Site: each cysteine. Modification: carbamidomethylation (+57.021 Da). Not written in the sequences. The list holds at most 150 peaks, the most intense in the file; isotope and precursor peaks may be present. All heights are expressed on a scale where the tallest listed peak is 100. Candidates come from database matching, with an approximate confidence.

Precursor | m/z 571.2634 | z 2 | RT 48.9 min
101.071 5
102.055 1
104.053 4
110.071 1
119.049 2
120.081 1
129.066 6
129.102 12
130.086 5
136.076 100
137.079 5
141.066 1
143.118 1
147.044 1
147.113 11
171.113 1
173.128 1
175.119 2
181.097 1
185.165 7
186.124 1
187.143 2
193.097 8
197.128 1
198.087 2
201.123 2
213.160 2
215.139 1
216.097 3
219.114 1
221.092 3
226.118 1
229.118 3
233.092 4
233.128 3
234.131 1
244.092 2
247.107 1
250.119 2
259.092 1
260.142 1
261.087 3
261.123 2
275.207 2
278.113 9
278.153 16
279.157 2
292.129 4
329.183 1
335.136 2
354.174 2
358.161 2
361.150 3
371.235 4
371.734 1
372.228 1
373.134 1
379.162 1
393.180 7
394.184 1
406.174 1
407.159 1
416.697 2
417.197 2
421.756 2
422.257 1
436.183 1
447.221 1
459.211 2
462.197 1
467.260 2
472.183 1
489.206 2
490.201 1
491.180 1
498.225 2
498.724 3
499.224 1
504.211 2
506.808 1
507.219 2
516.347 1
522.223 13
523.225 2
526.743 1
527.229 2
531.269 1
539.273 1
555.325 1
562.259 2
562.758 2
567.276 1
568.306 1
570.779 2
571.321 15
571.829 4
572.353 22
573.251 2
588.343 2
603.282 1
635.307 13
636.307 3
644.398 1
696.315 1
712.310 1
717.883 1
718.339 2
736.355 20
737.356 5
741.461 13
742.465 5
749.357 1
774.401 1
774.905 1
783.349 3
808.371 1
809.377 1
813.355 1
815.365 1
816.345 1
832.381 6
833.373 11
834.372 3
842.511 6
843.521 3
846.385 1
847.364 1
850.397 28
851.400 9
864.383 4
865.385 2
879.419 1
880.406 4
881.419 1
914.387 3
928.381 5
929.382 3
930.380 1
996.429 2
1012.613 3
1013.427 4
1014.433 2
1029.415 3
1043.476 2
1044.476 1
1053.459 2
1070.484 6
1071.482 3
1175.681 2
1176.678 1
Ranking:
  AGYNTIEDMK | 99%
Formula: C48H76N12O18S
Error: +0.1 ppm
Cleavages seen: 9 of 9
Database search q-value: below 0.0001
Protein: Lysine--tRNA ligase (lysS, A0A139KNT0)
Position in protein: 532-541
Species: Bacteroides intestinalis
Precursor neutral mass: 1140.512 Da
Peak annotations: 101.071 is a2, 102.055 is imm. E, 104.053 is imm. M, 129.066 is b2, 129.102 is y1-18, 130.086 is y1-17, 136.076 is imm. Y, 137.079 is imm. Y iso1, 147.113 is y1, 187.143 is TI-28 internal, 193.097 is GY-28 internal, 197.128 is TI-18 internal, 198.087 is NT-18 internal, 215.139 is TI internal, 216.097 is NT internal, 221.092 is GY internal, 260.142 is y2-18, 261.123 is y2-17, 278.153 is y2, 279.157 is y2 iso1, 292.129 is b3, 329.183 is NTI internal, 335.136 is GYN internal, 358.161 is IED internal, 361.150 is YNT-18 internal, 379.162 is YNT internal, 393.180 is y3, 394.184 is y3 iso1, 406.174 is b4, 416.697 is y7-18^2+, 417.197 is y7-18^2+ iso1, 436.183 is GYNT internal, 459.211 is TIED internal, 489.206 is b5-18, 498.225 is y8-18^2+, 498.724 is y8-17^2+, 499.224 is y8-17^2+ iso1, 504.211 is y4-18, 507.219 is b5, 522.223 is y4, 523.225 is y4 iso1, 526.743 is y9-18^2+, 527.229 is y9-17^2+, 562.259 is parent-18^2+, 562.758 is parent-18^2+ iso1, 603.282 is b6-17, 635.307 is y5, 636.307 is y5 iso1, 718.339 is y6-18, 736.355 is y6, 737.356 is y6 iso1, 832.381 is y7-18, 833.373 is y7-17, 834.372 is y7-17 iso1, 850.397 is y7, 851.400 is y7 iso1, 996.429 is y8-17, 1053.459 is y9-17, 1070.484 is y9, 1071.482 is y9 iso1
Likely interfering peptide: YNEEYGITPQQIKK (3+), giving 275.207 is y2, 278.113 is b2, 407.159 is b3, 516.347 is y4, 741.461 is y6, 842.511 is y7, 1012.613 is y9, 1175.681 is y10

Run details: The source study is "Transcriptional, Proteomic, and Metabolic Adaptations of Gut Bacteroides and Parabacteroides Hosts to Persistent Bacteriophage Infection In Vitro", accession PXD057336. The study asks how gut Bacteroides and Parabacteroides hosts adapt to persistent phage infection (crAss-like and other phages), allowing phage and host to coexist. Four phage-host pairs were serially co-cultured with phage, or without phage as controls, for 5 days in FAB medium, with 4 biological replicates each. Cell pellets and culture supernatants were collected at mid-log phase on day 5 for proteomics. Proteins were cut into peptides with trypsin. Fragment spectra were generated by HCD and measured on Orbitrap Exploris 480.